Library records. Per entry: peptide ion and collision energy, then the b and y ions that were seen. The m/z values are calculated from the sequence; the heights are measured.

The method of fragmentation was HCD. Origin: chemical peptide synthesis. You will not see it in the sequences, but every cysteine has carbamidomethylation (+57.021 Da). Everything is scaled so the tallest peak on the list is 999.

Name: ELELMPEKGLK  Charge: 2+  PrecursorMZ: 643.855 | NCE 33
Masse 147.113, Int. 90 y1;
Masse 243.134, Int. 380 b2;
Masse 260.197, Int. 30 y2;
Masse 317.218, Int. 90 y3;
Masse 336.208, Int. 50 y6²⁺;
Masse 372.177, Int. 300 b3;
Masse 401.728, Int. 40 y7²⁺;
Masse 445.313, Int. 130 y4;
Masse 458.270, Int. 30 y8²⁺;
Masse 485.261, Int. 70 b4;
Masse 522.792, Int. 70 y9²⁺;
Masse 574.356, Int. 30 y5;
Masse 579.334, Int. 50 y10²⁺;
Masse 616.301, Int. 20 b5;
Masse 671.409, Int. 999 y6;
Masse 802.449, Int. 410 y7;
Masse 915.533, Int. 250 y8;
Masse 1044.576, Int. 250 y9;
Masse 1140.597, Int. 20 b10

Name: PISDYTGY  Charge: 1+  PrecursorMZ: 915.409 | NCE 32
Masse 182.081, Int. 90 y1;
Masse 211.144, Int. 430 b2;
Masse 239.103, Int. 70 y2;
Masse 298.176, Int. 350 b3;
Masse 340.150, Int. 160 y3;
Masse 413.203, Int. 999 b4;
Masse 503.214, Int. 50 y4;
Masse 576.266, Int. 230 b5;
Masse 677.314, Int. 80 b6;
Masse 705.273, Int. 20 y6;
Masse 734.336, Int. 50 b7

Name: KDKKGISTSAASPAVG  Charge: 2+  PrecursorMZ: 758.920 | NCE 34
Masse 175.108, Int. 250 y2;
Masse 244.129, Int. 190 b2;
Masse 246.145, Int. 60 y3;
Masse 343.198, Int. 999 y4;
Masse 372.224, Int. 120 b3;
Masse 430.230, Int. 90 y5;
Masse 500.319, Int. 120 b4;
Masse 544.309, Int. 190 b11²⁺;
Masse 587.825, Int. 500 b12²⁺;
Masse 636.351, Int. 300 b13²⁺;
Masse 670.425, Int. 220 b6;
Masse 671.870, Int. 949 b14²⁺;
Masse 721.404, Int. 380 b15²⁺;
Masse 757.457, Int. 90 b7;
Masse 945.536, Int. 70 b9;
Masse 1016.573, Int. 170 b10;
Masse 1087.611, Int. 380 b11;
Masse 1174.643, Int. 839 b12;
Masse 1342.733, Int. 150 b14